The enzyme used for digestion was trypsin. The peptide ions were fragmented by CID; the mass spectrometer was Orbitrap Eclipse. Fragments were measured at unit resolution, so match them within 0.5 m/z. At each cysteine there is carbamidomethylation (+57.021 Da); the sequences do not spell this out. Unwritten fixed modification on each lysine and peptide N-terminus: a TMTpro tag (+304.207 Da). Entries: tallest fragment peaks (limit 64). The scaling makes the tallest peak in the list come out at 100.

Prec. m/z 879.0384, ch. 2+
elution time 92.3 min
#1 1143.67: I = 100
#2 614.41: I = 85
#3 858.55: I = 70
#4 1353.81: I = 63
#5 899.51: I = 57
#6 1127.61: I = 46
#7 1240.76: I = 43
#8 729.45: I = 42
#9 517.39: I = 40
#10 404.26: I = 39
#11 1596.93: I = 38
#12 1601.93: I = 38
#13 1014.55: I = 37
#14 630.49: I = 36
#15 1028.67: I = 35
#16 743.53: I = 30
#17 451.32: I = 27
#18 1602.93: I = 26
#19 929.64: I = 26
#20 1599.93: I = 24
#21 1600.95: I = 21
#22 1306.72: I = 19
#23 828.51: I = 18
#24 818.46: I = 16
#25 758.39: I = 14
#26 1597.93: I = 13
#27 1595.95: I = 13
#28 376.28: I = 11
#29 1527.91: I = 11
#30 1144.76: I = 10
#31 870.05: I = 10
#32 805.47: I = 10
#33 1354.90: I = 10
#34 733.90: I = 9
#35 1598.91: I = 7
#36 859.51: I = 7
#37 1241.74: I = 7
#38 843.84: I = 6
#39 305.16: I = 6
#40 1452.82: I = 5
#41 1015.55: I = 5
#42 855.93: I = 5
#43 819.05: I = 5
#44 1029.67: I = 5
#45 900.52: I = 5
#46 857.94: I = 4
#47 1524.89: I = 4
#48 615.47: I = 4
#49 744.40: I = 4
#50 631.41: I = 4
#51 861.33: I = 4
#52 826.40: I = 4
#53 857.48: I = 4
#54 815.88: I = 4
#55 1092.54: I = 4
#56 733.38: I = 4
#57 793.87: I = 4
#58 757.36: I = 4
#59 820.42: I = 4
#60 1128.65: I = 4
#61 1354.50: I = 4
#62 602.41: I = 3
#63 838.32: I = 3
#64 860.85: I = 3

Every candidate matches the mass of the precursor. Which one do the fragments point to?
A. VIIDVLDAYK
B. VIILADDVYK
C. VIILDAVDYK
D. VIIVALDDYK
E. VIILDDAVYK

It's C: VIILDAVDYK. The counts of b and y ions that match are 10 for A, 14 for B, 18 for C, 12 for D and 14 for E.

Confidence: high, 99%
Fragment ions: [(1143.67, "b(8)"), (614.41, "y(2)"), (858.55, "b(5)"), (1353.81, "y(9)"), (899.51, "y(5)"), (1127.61, "y(7)"), (1240.76, "y(8)"), (729.45, "y(3)"), (517.39, "b(2)"), (404.26, "b(1)"), (1014.55, "y(6)"), (630.49, "b(3)"), (1028.67, "b(7)"), (743.53, "b(4)"), (451.32, "y(1)"), (929.64, "b(6)"), (1306.72, "b(9)"), (828.51, "y(4)"), (376.28, "a(1)"), (1144.76, "b(8) 13C"), (870.05, "prec-H2O(2+)"), (859.51, "b(5) 13C"), (1241.74, "y(8) 13C"), (1015.55, "y(6) 13C"), (1029.67, "b(7) 13C"), (900.52, "y(5) 13C"), (615.47, "y(2) 13C"), (744.40, "b(4) 13C"), (631.41, "b(3) 13C"), (1128.65, "y(7) 13C"), (602.41, "a(3)")]